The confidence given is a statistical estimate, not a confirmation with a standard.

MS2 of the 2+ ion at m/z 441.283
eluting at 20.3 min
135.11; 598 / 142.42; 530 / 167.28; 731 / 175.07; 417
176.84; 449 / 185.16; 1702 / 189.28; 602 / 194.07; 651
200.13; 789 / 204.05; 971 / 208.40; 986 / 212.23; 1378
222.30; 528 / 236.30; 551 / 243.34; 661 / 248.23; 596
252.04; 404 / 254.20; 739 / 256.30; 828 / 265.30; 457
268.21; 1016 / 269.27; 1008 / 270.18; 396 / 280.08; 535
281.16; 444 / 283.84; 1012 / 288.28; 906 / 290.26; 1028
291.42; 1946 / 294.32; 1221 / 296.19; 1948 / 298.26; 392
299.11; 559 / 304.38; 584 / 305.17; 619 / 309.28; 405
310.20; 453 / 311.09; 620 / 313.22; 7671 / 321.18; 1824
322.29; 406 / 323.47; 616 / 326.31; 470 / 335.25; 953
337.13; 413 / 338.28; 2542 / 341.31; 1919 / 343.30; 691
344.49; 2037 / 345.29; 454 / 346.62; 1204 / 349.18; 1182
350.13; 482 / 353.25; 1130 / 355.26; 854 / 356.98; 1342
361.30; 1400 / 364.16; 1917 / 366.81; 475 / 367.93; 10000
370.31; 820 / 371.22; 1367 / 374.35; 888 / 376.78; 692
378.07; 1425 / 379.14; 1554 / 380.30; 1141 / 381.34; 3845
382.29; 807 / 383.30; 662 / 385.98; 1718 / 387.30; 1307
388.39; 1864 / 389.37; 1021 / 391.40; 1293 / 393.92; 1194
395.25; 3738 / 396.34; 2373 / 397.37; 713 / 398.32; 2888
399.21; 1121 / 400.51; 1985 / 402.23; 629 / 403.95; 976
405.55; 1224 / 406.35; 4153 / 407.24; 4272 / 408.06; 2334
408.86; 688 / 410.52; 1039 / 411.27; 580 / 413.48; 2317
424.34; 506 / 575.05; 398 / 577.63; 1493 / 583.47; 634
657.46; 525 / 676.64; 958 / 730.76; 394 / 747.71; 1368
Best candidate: K(+6.02)AVTVHSK(+6.02)
Est. probability: 85%
Chemical formula: C26[13C]12H68N12O11 | Calculated monoisotopic mass: 880.5533 Da | Explained intensity: 6% | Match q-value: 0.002 | Protein match: Large ribosomal subunit protein eL19A (RPL19A, P0CX82) | Taxon: Saccharomyces cerevisiae
Assignments:
ion	m/z
y1-H2O+	135.11
b3-NH3+	288.28
b3+	305.17
y7++	374.35
b4+	406.35

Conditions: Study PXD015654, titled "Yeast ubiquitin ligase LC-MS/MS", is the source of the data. Organism(s): Saccharomyces cerevisiae. SILAC light/heavy Lys/Arg cultures mixed 1:1, glass-bead lysis under denaturing conditions, Ni-NTA enrichment of ubiquitin conjugates, 10% SDS-PAGE gel slices, in-gel trypsin digestion; LC-MS/MS on LTQ Orbitrap Velos. Conditions of this sample: material: cells; medium: synthetic complete medium (SILAC light/heavy); time: early logarithmic phase. Digestion: trypsin. How were the spectra acquired? On LTQ Orbitrap Velos, using CID. MS2 resolution: low (0.5 m/z tolerance).